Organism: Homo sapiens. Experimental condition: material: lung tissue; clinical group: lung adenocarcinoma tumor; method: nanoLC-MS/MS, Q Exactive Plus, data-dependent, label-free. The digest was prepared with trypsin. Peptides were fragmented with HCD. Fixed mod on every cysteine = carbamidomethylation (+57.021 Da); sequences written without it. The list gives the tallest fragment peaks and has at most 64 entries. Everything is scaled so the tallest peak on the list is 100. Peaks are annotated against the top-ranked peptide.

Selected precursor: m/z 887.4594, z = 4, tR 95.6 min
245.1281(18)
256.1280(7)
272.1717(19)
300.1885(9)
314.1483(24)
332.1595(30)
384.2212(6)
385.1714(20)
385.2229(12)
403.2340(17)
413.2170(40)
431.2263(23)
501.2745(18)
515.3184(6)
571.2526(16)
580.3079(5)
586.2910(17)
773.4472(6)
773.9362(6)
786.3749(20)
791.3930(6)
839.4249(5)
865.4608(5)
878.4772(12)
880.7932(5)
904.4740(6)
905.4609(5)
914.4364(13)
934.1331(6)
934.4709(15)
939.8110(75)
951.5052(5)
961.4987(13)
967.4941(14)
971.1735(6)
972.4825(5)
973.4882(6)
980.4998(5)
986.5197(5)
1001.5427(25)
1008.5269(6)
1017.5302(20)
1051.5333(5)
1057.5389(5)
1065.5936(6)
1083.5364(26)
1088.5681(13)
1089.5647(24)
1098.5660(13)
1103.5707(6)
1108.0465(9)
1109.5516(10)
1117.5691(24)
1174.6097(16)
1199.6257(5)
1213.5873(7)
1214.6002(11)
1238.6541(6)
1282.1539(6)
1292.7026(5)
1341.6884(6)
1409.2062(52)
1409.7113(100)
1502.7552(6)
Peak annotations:
* 272.1717 = y2
* 586.2910 = y5
* 786.3749 = y7
* 914.4364 = y8
* 1098.5660 = y10
* 1213.5873 = y11
* 1341.6884 = y12
* 1117.5691 = y20++
* 1409.2062 = y26++
* 939.8110 = y26+++
* 300.1885 = b3
* 1103.5707 = b21++
* 878.4772 = b25+++
* 385.1714 = y7-NH3++
* 256.1280 = int(PGT)
* 314.1483 = int(GQQ)
* 332.1595 = int(PFS)
* 431.2263 = int(VPFS)
* 1409.7113 = y26++ iso1
Best candidate: TVVPFSVPGTSQLGQQLSEHLKDALQAEGQEPR (probable)
Mods: none | Elemental formula: C154H248N44O52 | Monoisotopic mass: 3545.8114 Da | Mass error: -0.8 ppm | Explained intensity: 50% | Bond coverage: 10 of 32 | From protein: Phospholipid-transporting ATPase ABCA3 (ABCA3, Q99758) | Protein positions: 966-998 | Species: Homo sapiens | Order taken from the database: T1-V3, P4-V7, P8-L13, G14-L21, A24-L25, A27-E28, G29-E31, P32-R33